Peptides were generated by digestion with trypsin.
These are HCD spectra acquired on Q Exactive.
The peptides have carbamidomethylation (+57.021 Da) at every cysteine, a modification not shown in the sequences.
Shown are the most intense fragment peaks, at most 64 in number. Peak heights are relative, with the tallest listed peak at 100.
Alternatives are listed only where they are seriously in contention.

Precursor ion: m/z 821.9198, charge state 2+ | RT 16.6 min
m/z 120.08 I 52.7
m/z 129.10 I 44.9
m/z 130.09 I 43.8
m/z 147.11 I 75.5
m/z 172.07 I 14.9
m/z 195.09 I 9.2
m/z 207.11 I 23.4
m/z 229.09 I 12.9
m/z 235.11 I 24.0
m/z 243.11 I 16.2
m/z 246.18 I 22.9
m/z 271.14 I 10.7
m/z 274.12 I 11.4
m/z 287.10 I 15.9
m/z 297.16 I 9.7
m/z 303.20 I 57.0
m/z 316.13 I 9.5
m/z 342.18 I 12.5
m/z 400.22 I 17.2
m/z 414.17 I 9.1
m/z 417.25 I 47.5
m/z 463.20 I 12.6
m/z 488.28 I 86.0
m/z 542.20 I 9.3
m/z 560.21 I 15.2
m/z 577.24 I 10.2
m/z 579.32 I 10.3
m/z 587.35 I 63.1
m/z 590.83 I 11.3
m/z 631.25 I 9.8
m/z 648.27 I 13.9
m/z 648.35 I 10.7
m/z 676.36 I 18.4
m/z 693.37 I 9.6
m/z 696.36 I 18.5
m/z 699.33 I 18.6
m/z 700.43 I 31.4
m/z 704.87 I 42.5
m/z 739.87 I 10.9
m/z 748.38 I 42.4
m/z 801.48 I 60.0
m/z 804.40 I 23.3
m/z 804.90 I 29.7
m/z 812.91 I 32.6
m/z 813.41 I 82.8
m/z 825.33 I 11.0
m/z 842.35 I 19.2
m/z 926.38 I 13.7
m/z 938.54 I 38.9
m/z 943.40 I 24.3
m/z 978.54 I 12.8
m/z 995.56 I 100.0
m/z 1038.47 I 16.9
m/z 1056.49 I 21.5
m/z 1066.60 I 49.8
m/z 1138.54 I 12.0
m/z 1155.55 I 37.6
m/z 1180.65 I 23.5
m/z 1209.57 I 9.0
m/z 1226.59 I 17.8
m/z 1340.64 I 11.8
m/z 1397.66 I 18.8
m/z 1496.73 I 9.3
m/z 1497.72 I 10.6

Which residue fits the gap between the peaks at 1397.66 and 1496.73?
The match is valine (V): gap 99.07, residue mass 99.07.

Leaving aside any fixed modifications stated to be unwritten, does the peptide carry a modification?
Modifications to report: none.

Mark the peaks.
120.08 F immonium | 129.10 y(1)-H2O | 130.09 y(1)-NH3 | 147.11 y(1) | 172.07 internal GN | 195.09 internal GH | 207.11 a(2) | 229.09 internal NN | 235.11 b(2) | 243.11 internal NAG | 246.18 y(2) | 271.14 internal NGV | 274.12 b(3)-H2O | 303.20 y(3) | 316.13 internal SGGN | 342.18 internal VANG | 400.22 y(4)-NH3 | 417.25 y(4) | 463.20 b(5) | 488.28 y(5) | 560.21 b(6)-NH3 | 577.24 b(6) | 587.35 y(6) | 590.83 y(12)++ | 631.25 b(7)-NH3 | 648.27 b(7) | 676.36 y(14)++ | 696.36 y(15)-NH3++ | 699.33 b(15)++ | 700.43 y(7) | 704.87 y(15)++ | 748.38 y(16)++ | 801.48 y(8) | 812.91 parent-H2O++ | 813.41 parent-NH3++ | 825.33 b(9)-NH3 | 842.35 b(9) | 926.38 b(10)-NH3 | 938.54 y(9) | 943.40 b(10) | 978.54 y(10)-NH3 | 995.56 y(10) | 1038.47 b(11)-H2O | 1056.49 b(11) | 1066.60 y(11) | 1155.55 b(12) | 1180.65 y(12) | 1209.57 b(13)-NH3 | 1226.59 b(13) | 1340.64 b(14) | 1397.66 b(15) | 1496.73 b(16) | 1497.72 b(16) M+1

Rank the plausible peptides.
FSGGNNAGHTIVANGVK (99%)

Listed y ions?
y1, y2, y3, y4, y5, y6, y7, y8, y9, y10, y11, y12, y14, y15 and y16.

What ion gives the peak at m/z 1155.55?
The identity of the m/z 1155.55 peak is b(12): the first 12 residues (FSGGNNAGHTIV), charge 1+.